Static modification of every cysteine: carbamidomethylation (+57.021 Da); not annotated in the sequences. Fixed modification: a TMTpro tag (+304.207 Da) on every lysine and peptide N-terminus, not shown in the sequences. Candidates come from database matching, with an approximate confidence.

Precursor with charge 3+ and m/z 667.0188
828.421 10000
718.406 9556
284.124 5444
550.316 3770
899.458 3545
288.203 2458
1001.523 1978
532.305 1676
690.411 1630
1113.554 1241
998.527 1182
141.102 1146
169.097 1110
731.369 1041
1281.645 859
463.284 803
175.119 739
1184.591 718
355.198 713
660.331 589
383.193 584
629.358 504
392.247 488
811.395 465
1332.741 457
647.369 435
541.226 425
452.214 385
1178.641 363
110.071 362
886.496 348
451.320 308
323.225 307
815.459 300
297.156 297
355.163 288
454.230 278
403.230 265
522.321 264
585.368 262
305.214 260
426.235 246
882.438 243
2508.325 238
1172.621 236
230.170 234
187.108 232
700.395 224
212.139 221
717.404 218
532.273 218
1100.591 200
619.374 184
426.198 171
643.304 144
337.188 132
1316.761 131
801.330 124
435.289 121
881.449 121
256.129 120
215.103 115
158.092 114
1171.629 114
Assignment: SASPAPADVAPAQEDLR
Confidence: 99%
Other candidates: none
Elemental formula: C79[13C]7H140N22[15N]2O30; Monoisotopic mass: 1998.0343 Da; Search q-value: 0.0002
Ion assignments:
| m/z | ion |
|---|---|
| 828.421 | y7 |
| 718.406 | b5 |
| 284.124 | internal PAD |
| 550.316 | b3 |
| 899.458 | y8 |
| 288.203 | y2 |
| 1001.523 | b8 |
| 532.305 | b3-H2O |
| 690.411 | a5 |
| 1113.554 | y10 |
| 998.527 | y9 |
| 141.102 | internal PA-CO |
| 169.097 | internal PA |
| 731.369 | y6 |
| 1281.645 | y12 |
| 463.284 | b2 |
| 175.119 | y1 |
| 1184.591 | y11 |
| 660.331 | y5 |
| 383.193 | internal PADV |
| 629.358 | b4-H2O |
| 392.247 | b1 |
| 811.395 | y7-NH3 |
| 647.369 | b4 |
| 541.226 | internal PAQED |
| 452.214 | internal PAPAD |
| 886.496 | b7 |
| 815.459 | b6 |
| 297.156 | internal PAQ |
| 355.163 | internal APAD |
| 454.230 | internal PADVA |
| 403.230 | y3 |
| 522.321 | a3 |
| 305.214 | whole tag |
| 882.438 | y8-NH3 |
| 187.108 | internal DV-CO |
| 700.395 | b5-H2O |
| 532.273 | y4 |
| 1100.591 | b9 |
| 619.374 | a4 |
| 426.198 | internal PAQE |
| 643.304 | y5-NH3 |
| 337.188 | internal PAPA |
| 435.289 | a2 |
| 881.449 | y8-H2O |
| 256.129 | internal ASP |
| 215.103 | internal DV |
| 158.092 | y1-NH3 |
| 1171.629 | b10 |

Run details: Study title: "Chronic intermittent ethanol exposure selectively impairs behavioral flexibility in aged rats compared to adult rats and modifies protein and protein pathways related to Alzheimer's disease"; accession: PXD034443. Biological source: Rattus norvegicus. The sample: material: hippocampus; time: young adult (8 weeks old at start); tmt mix: ethanol gavage and water gavage rats; fraction: 9. The protease used was trypsin. Which instrument? Q Exactive HF.